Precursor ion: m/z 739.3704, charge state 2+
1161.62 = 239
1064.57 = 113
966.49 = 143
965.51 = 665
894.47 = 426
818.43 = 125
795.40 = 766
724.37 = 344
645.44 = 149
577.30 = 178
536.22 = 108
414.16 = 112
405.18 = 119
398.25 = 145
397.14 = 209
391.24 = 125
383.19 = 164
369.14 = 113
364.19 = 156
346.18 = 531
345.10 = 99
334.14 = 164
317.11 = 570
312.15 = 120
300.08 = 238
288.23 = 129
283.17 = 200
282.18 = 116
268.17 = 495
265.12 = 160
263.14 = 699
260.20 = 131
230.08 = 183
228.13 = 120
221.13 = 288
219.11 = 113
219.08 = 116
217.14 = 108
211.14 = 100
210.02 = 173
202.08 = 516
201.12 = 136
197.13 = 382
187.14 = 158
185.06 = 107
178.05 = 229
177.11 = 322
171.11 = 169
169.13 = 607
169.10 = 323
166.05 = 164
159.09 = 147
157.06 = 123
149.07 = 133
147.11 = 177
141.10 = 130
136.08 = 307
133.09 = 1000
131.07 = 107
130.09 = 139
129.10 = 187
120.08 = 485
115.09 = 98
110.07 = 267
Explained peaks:
147.11: y1 +K
260.20: y2 +L
391.24: y3 +M
577.30: y5 +AD
724.37: y6 +F
795.40: y7 +A
894.47: y8 +V
965.51: y9 +A
1064.57: y10 +V
1161.62: y11 +P
202.08: b2 +SN
317.11: b3 +D
414.16: b4 +P
129.10: y1-H2O
130.09: y1-NH3
185.06: b2-NH3
300.08: b3-NH3
397.14: b4-NH3
268.17: int(PVA)
312.15: int(DPV)
334.14: int(FAD)
383.19: int(DPVA)
405.18: int(AFAD)
120.08: imm(F)
ID: SNDPVAVAFADMLK
Assignment confidence: 0.99
Alternative assignments: -
Modifications: none; Chemical formula: C65H104N16O21S; Monoisotopic mass: 1476.7283 Da; Matched intensity: 43%; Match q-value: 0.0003; Source protein: Tropomodulin-3 (Tmod3, Q9JHJ0); Residues: 239-252; Organism: Mus musculus

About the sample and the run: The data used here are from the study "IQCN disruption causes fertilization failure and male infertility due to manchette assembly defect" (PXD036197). Sample: Mus musculus. The study examines how loss of the IQ-motif protein IQCN causes sperm head defects and fertilization failure. Calmodulin was immunoprecipitated from testes of wild-type and Iqcn knockout mice (two per group) and co-precipitated proteins were quantified label-free by LC-MS to find calmodulin-binding proteins altered by IQCN loss. The sample: strain: C57BL/6J; material: testis; time: 8 weeks of age; extract: calmodulin immunoprecipitation eluate. Digested with trypsin. Spectra from Q Exactive HF. These are deconvoluted peaks, so an ion of higher charge, the precursor included, can appear at its 1+ m/z.